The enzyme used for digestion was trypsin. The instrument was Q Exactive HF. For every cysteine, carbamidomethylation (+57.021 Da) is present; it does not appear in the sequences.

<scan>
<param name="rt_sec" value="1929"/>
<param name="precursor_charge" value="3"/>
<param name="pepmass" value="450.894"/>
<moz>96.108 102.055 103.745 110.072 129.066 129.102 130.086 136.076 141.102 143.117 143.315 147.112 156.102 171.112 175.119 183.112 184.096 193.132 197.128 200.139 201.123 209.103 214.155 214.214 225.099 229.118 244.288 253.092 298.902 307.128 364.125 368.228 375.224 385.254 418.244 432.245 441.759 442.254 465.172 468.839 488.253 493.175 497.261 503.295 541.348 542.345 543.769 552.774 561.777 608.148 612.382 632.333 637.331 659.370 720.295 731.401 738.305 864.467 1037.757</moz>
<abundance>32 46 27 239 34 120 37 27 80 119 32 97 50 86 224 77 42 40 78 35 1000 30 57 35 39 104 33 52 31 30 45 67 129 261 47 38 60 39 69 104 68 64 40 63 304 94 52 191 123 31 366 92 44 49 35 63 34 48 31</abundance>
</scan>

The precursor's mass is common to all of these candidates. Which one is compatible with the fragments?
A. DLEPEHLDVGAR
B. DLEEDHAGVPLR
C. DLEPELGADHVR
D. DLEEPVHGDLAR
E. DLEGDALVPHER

The answer is DLEEDHAGVPLR, option B.

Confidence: 99%
Interpreted peaks:
* 102.055 = imm. E
* 110.072 = imm. H
* 129.066 = internal AG
* 175.119 = y1
* 193.132 = y3(2+)
* 197.128 = internal VP
* 201.123 = a2
* 209.103 = internal HA
* 225.099 = internal DH-28
* 229.118 = b2
* 253.092 = internal DH
* 368.228 = y3-17
* 375.224 = y7(2+)
* 385.254 = y3
* 488.253 = y9-18(2+)
* 497.261 = y9(2+)
* 541.348 = y5
* 552.774 = y10-18(2+)
* 561.777 = y10(2+)
* 612.382 = y6
* 864.467 = y8